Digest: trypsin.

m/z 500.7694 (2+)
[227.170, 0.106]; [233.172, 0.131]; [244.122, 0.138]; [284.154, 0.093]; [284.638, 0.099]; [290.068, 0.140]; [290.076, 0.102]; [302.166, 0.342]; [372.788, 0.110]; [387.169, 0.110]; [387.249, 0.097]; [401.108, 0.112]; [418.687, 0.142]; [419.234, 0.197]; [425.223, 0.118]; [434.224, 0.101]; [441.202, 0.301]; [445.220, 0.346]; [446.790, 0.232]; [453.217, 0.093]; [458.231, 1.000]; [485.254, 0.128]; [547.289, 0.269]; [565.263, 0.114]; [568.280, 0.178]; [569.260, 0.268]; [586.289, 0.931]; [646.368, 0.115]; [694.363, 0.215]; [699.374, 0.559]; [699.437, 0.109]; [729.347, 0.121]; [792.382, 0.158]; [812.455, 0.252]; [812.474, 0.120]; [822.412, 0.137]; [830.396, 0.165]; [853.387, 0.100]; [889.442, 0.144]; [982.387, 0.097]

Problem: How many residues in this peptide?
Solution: Length: 9 residues.

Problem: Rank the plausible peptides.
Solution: TSLLQPGER - 99%

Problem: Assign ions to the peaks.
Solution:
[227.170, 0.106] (?); [233.172, 0.131] (?); [244.122, 0.138] (?); [284.154, 0.093] (b3-H2O); [284.638, 0.099] (y5-H2O 2+); [290.068, 0.140] (?); [290.076, 0.102] (?); [302.166, 0.342] (b3); [372.788, 0.110] (?); [387.169, 0.110] (?); [387.249, 0.097] (?); [401.108, 0.112] (?); [418.687, 0.142] (?); [419.234, 0.197] (?); [425.223, 0.118] (?); [434.224, 0.101] (?); [441.202, 0.301] (y4-NH3); [445.220, 0.346] (?); [446.790, 0.232] (?); [453.217, 0.093] (?); [458.231, 1.000] (y4); [485.254, 0.128] (?); [547.289, 0.269] (?); [565.263, 0.114] (?); [568.280, 0.178] (y5-H2O); [569.260, 0.268] (y5-NH3); [586.289, 0.931] (y5); [646.368, 0.115] (?); [694.363, 0.215] (?); [699.374, 0.559] (y6); [699.437, 0.109] (?); [729.347, 0.121] (?); [792.382, 0.158] (?); [812.455, 0.252] (y7); [812.474, 0.120] (?); [822.412, 0.137] (?); [830.396, 0.165] (?); [853.387, 0.100] (?); [889.442, 0.144] (?); [982.387, 0.097] (?)

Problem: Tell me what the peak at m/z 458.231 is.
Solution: You are looking at y4 at m/z 458.231, which corresponds to the last 4 residues (PGER), charge 1+.

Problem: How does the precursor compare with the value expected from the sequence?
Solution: The expected m/z is 500.7747, making the error -10.6 ppm.

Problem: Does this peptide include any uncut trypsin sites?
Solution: No, none.

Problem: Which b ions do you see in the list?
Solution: b3.